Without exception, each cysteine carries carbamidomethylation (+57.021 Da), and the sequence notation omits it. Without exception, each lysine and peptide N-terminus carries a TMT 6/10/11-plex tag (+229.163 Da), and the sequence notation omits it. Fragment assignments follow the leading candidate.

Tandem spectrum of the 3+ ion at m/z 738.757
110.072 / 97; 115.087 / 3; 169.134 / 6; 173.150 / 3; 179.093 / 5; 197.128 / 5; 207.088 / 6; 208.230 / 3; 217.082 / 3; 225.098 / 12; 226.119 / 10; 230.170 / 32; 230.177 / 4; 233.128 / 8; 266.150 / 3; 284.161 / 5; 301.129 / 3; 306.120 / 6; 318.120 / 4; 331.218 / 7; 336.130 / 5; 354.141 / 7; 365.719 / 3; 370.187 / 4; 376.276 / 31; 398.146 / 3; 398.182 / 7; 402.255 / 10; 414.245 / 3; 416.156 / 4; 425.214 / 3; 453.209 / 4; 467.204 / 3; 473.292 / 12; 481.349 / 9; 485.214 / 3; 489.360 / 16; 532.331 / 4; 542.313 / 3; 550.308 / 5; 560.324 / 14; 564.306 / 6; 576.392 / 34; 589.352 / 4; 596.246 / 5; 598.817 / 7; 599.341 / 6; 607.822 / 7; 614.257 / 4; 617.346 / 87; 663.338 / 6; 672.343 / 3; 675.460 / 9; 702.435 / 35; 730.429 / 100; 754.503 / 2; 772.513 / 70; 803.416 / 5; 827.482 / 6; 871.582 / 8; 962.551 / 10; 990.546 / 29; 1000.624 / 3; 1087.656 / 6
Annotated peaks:
- 376.276: y1
- 489.360: y2
- 576.392: y3
- 675.460: y4
- 772.513: y5
- 871.582: y6
- 1000.624: y7
- 1087.656: y8
- 331.218: b1
- 402.255: b2
- 473.292: b3
- 560.324: b4
- 617.346: b5
- 730.429: b6
- 827.482: b7
- 990.546: b8
- 564.306: b9(2+)
- 607.822: b10(2+)
- 672.343: b11(2+)
- 754.503: y5-H2O
- 542.313: b4-H2O
- 599.341: b5-H2O
- 598.817: b10-H2O(2+)
- 663.338: b11-H2O(2+)
- 532.331: a4
- 589.352: a5
- 702.435: a6
- 962.551: a8
- 169.134: internal VP-CO
- 197.128: internal VP
- 207.088: internal HS-H2O
- 217.082: internal SE
- 225.098: internal HS
- 266.150: internal PVS-H2O
- 284.161: internal PVS
- 301.129: internal YH
- 336.130: internal HSE-H2O
- 354.141: internal HSE
- 398.182: internal PYH
- 453.209: internal HSEV
- 485.214: internal PYHS
- 614.257: internal PYHSE
- 110.072: H immonium
- 230.170: intact tag
Leading candidate: TAASGIPYHSEVPVSLK - 99%
Chemical formula: C95[13C]8H166N22[15N]2O29; Monoisotopic mass: 2213.2462 Da; Share of listed intensity explained: 89%; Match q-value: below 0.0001; Organism: Homo sapiens; Observed mass: 2213.249 Da; Residues whose order the peaks leave open: none

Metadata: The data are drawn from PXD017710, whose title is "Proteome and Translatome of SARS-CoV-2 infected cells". The sample derives from Homo sapiens. Recorded for this sample: run type: fraction series; material: cells; fraction: 7. Proteins were cut into peptides with trypsin. For these measurements the instrument was Q Exactive HF and fragmentation was done by HCD.